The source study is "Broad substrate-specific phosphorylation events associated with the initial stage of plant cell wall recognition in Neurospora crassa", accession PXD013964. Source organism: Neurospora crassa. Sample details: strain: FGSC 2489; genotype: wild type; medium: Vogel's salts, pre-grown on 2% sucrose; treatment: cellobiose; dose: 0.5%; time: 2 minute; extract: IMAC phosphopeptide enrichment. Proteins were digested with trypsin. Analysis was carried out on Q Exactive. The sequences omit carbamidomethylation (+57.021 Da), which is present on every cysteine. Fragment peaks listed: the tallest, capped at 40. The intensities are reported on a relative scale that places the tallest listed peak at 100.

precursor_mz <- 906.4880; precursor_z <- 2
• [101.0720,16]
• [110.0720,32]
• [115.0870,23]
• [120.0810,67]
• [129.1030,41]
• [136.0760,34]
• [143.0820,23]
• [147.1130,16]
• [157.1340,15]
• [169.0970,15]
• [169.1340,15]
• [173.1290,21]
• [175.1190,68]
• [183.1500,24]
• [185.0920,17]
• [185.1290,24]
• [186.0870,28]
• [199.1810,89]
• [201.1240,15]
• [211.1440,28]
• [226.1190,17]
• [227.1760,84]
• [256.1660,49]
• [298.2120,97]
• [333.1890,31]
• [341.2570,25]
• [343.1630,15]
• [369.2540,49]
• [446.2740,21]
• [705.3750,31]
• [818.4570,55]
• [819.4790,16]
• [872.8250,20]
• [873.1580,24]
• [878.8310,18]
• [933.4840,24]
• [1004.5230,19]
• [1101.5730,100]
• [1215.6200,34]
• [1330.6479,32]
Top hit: IIAAIDNPADICVISAR
Confidence: 99%
Close rivals: n/a
Modifications: only the fixed ones
Calculated monoisotopic mass: 1810.9611 Da
Explained intensity: 70%
Backbone bonds with an ion: 13 of 16
From protein: Small ribosomal subunit protein uS11 (rps-0, Q01291)
Position in protein: 66-82
Organism: Neurospora crassa
Observed mass: 1810.961 Da
Order taken from the database: C12-V13, S15-A16
Interpreted peaks: 115.0870 is int AA-CO; 143.0820 is int AA; 157.1340 is int IA-CO; 169.0970 is int PA; 173.1290 is int IS-CO; 175.1190 is y1+; 185.1290 is int IA; 199.1810 is a2+; 201.1240 is int IS; 227.1760 is b2+; 256.1660 is int IAA; 298.2120 is b3+; 333.1890 is y3+; 341.2570 is a4+; 343.1630 is int IDN; 369.2540 is b4+; 446.2740 is y4+; 705.3750 is y6+; 818.4570 is y7+; 933.4840 is y8+; 1004.5230 is y9+; 1101.5730 is y10+; 1215.6200 is y11+; 1330.6479 is y12+